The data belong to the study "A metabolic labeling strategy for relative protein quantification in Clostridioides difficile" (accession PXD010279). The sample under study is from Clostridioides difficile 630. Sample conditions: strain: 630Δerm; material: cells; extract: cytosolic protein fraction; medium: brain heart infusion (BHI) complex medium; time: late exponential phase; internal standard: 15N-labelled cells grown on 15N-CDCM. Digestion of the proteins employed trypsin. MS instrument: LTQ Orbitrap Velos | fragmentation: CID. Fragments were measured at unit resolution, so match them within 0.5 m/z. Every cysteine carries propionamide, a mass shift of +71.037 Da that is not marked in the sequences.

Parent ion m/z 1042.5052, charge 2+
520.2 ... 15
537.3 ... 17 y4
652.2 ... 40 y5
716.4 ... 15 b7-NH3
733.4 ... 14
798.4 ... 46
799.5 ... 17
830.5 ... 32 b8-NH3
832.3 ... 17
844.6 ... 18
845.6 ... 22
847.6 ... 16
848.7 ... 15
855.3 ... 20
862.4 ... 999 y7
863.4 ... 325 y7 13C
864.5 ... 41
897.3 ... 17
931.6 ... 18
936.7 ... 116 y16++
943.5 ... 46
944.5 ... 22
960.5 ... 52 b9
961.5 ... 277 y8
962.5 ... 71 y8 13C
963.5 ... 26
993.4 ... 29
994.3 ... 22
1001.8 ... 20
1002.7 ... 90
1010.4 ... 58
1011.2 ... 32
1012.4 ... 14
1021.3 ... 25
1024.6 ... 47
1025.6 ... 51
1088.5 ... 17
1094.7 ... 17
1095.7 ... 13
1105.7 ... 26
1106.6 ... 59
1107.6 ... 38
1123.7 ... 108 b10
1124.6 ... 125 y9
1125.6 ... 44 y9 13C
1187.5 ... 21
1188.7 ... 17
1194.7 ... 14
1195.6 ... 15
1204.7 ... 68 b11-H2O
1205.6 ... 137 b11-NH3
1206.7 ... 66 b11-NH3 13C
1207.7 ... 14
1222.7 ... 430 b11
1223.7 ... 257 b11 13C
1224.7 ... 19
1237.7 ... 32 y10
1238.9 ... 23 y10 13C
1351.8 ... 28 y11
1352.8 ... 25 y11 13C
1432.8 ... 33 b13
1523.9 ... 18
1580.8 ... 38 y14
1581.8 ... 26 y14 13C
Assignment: IVYQGGDNLYVPIDQM[Oxidation]DK
Confidence: 99%
Lower-ranked matches: -
Modifications: oxidation on M16; Theoretical neutral mass: 2082.9932 Da; Precursor mass error: +1.3 ppm; Matched intensity: 76%; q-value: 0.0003; Source protein: Transcription-repair-coupling factor (mfd, Q181A0); Species: Clostridioides difficile; Precursor neutral mass: 2082.996 Da